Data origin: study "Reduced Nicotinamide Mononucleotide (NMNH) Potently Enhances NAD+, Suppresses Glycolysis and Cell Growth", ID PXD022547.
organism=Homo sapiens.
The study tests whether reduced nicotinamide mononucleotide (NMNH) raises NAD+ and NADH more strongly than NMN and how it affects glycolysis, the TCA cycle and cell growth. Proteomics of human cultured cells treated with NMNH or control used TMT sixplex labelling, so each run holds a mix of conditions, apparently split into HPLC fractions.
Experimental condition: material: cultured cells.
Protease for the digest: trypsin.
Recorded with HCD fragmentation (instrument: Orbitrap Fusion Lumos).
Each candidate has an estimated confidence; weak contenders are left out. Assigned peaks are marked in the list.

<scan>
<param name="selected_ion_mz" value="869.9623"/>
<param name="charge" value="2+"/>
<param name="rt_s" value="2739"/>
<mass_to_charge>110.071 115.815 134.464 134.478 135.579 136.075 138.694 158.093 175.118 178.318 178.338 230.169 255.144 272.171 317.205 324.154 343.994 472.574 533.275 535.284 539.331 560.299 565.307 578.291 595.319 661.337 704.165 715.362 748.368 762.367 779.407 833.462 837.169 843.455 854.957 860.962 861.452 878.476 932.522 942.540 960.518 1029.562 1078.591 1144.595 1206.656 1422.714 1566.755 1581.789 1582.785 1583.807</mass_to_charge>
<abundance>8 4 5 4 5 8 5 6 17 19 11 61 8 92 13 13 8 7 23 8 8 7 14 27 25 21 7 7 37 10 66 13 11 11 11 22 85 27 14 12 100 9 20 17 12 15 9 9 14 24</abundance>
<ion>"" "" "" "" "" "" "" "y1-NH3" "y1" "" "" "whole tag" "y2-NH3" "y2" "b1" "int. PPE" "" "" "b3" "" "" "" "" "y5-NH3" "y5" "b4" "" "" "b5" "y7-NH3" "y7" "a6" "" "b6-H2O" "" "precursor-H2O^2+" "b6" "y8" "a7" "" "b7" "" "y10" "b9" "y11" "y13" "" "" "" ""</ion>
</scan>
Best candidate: (tmt)-SSEQSLVPSPPEPR
P(correct): 99%
Modifications: a TMT 6/10/11-plex tag on the N-terminus
Chemical formula: C72[13C]4H124N19[15N]O26
Bonds covered: 9 of 13
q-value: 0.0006
From protein: Evolutionarily conserved signaling intermediate in Toll pathway, mitochondrial (ECSIT, Q9BQ95)
Residues: 49-62
Organism: Homo sapiens
Precursor neutral mass: 1737.910 Da
Cleavage: one end was not made by the enzyme
Order not fixed by the main ion series: S2-E3, P8-S9, P10-E12